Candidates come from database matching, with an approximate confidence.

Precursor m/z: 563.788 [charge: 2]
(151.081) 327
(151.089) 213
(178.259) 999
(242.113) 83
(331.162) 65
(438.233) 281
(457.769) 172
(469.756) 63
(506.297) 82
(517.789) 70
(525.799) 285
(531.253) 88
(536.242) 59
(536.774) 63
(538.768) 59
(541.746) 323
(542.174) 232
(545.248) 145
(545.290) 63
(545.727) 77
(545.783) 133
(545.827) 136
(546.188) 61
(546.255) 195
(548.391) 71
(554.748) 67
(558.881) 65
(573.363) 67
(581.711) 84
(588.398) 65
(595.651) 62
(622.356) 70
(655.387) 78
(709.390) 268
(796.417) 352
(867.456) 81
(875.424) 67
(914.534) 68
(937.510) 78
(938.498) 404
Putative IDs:
* STAASSALGFSK, 99%
Modifications: none
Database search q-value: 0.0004
From protein: Histone-lysine N-methyltransferase NSD2 (NSD2, O96028)
Residues: 604-615
Organism: Homo sapiens
Observed mass: 1125.561 Da
Peak identities: 242.113 -> b3-H2O, 331.162 -> b4, 438.233 -> y4, 469.756 -> y10^2+, 622.356 -> y6, 709.390 -> y7, 796.417 -> y8, 867.456 -> y9, 875.424 -> b10-H2O, 938.498 -> y10

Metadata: The specimen is from Homo sapiens. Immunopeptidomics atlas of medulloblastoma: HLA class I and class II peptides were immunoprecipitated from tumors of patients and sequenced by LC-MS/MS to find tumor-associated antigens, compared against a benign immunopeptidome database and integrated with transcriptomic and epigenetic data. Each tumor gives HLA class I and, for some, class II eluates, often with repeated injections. The sample: material: brain tumor tissue; clinical group: medulloblastoma; extract: HLA class I immunoprecipitation (W6/32). Digestion protocol: none (no protease). Instrument used: Orbitrap Fusion Lumos. Fragmentation used: CID.